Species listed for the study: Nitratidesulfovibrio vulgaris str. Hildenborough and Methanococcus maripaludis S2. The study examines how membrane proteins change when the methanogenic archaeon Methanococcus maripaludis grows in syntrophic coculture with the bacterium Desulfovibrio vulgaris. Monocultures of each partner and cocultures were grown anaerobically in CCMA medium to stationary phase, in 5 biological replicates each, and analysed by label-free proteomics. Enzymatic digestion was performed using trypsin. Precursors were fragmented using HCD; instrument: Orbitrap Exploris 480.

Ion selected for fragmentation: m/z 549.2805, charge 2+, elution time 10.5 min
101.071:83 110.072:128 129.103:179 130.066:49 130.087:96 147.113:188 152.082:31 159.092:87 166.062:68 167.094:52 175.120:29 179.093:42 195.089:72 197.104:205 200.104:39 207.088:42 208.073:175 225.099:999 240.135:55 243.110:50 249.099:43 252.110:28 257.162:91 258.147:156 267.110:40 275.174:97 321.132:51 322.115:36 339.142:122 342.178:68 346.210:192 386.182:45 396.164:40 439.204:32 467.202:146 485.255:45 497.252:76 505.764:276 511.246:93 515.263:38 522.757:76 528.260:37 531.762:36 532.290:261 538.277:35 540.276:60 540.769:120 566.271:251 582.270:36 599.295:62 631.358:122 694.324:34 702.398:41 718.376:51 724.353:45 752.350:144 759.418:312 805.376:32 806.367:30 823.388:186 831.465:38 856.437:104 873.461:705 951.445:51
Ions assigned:
ion	m/z
y1 +K	147.113
y2 +Q	275.174
y3 +A	346.210
y4 +W	532.290
y5 +V	631.358
y6 +A	702.398
y7 +G	759.418
y8 +N	873.461
y9^2+ +H	505.764
b2 +SH	225.099
b3 +N	339.142
b4 +G	396.164
b5 +A	467.202
b6 +V	566.271
b7 +W	752.350
b8 +A	823.388
b9 +Q	951.445
y1-H2O	129.103
y1-NH3	130.087
y2-H2O	257.162
y2-NH3	258.147
y4-NH3	515.263
y8-NH3	856.437
y9-NH3^2+	497.252
b2-H2O	207.088
b3-H2O	321.132
b3-NH3	322.115
b8-H2O	805.376
b8-NH3	806.367
a2	197.104
a5	439.204
a6	538.277
a7	724.353
parent-H2O^2+	540.276
parent-NH3^2+	540.769
int. AQ	200.104
int. NGA	243.110
int. HN	252.110
int. NGAV	342.178
int. WAQ	386.182
int. VWAQ	485.255
immonium Q	101.071
immonium H	110.072
immonium W	159.092
Hits:
- SHNGAVWAQK, secure
Modified residues: none | Precursor mass error: +4.6 ppm | Matched intensity: 85% | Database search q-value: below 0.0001 | From protein: Rhodanese-like domain protein (DVU_2752, Q727V2) | Location: 137-146 | Protein's organism: Nitratidesulfovibrio vulgaris | Measured neutral mass: 1096.546 Da | Residues the ladder does not order: none